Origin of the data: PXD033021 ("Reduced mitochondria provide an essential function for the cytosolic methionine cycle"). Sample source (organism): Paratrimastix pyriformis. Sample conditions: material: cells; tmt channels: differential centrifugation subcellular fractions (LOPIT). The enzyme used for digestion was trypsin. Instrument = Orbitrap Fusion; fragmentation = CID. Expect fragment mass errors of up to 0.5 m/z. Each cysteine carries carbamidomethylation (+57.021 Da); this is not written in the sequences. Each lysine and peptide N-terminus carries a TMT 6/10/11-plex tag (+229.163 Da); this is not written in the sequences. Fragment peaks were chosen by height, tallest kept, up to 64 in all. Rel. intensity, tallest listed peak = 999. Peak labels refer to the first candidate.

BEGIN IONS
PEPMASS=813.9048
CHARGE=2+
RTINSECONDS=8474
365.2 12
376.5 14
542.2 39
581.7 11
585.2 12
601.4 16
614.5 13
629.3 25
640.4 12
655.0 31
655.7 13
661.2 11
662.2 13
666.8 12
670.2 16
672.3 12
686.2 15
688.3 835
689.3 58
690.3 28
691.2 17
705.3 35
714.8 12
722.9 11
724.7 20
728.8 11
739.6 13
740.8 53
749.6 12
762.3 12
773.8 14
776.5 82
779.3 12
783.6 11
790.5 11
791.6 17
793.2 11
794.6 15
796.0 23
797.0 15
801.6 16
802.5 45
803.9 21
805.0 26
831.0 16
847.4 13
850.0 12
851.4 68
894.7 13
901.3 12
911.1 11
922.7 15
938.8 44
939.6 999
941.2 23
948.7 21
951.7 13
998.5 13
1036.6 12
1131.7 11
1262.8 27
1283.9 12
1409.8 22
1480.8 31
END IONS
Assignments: 939.6 is b6, 688.3 is y6, 776.5 is b5, 851.4 is y7, 689.3 is y6 isotope, 1480.8 is b11, 1262.8 is b9, 805.0 is precursor-H2O^2, 629.3 is b4, 1409.8 is b10
Hits:
* NGDIFYPPEFAQ	0.99
Formula: C74[13C]4H108N15[15N]O22; Calculated monoisotopic mass: 1625.7929 Da; Matched intensity: 70%; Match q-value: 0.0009; From protein: Clathrin heavy chain (PAPYR_10260, A0ABQ8U846); Taxon: Paratrimastix pyriformis; Observed mass: 1625.795 Da